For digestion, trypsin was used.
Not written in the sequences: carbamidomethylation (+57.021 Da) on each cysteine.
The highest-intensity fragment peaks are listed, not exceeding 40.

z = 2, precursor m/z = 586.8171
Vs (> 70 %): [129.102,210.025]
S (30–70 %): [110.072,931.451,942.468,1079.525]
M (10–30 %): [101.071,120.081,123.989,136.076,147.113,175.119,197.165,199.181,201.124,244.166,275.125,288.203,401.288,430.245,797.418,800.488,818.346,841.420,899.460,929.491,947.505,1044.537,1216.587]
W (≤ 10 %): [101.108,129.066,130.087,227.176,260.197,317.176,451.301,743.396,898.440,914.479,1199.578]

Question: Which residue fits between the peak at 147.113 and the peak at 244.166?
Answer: Gap 97.053: proline (P), residue mass 97.053.

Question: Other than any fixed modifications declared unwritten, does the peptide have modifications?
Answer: No modification to report.

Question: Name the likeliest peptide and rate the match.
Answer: KILSEGDWPK, 0.99

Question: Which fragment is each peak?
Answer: 101.108: a1+; 129.102: y1-H2O+; 130.087: y1-NH3+; 147.113: y1+; 244.166: y2+; 430.245: y3+; 743.396: b7+; 931.451: y8+; 1044.537: y9+

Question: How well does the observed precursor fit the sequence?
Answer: Since the calculated m/z is 586.8191, the error works out to -3.5 ppm.

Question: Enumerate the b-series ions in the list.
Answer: b7.

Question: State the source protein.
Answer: Shwachman-Bodian-Diamond syndrome (SBDS) protein (ACA1_204560, L8GUQ9), residues 81 to 90.